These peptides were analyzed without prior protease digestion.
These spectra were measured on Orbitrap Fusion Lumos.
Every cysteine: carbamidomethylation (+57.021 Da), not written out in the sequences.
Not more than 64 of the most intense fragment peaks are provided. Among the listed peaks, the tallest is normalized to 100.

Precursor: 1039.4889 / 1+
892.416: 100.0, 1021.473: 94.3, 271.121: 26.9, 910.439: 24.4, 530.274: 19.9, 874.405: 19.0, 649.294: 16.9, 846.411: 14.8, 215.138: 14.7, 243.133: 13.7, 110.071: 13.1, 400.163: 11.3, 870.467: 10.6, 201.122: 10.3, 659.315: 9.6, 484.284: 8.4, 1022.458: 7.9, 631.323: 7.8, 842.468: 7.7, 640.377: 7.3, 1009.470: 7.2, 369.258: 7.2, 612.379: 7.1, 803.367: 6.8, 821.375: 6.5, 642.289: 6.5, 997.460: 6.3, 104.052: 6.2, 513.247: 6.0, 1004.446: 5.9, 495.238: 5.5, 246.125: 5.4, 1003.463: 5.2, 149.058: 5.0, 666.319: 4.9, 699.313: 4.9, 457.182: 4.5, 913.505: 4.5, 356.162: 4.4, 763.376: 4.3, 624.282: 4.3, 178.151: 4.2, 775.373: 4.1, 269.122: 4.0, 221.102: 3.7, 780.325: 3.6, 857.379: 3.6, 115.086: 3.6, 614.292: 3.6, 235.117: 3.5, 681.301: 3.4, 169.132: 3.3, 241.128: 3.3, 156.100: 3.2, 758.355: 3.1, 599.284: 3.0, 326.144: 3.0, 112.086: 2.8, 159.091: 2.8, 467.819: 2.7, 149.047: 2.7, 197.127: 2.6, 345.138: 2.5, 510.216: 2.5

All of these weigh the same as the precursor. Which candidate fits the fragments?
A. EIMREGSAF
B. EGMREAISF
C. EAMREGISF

The answer is EIMREGSAF, option A. How many b and y ions does each candidate match? 8 for A, 2 for B and 2 for C.

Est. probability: 99%
Fragment assignments:
104.052	imm. M
112.086	imm. R-NH3
215.138	a2+
243.133	b2+
345.138	EGSA internal
510.216	y5+
513.247	b4-NH3+
530.274	b4+
631.323	a5+
642.289	b5-NH3+
649.294	y6-NH3+
659.315	b5+
666.319	y6+
699.313	b6-NH3+
775.373	a7+
780.325	y7-NH3+
803.367	b7+
846.411	a8+
857.379	b8-NH3+
874.405	b8+
910.439	y8+
1021.473	p-H2O+
1022.458	p-NH3+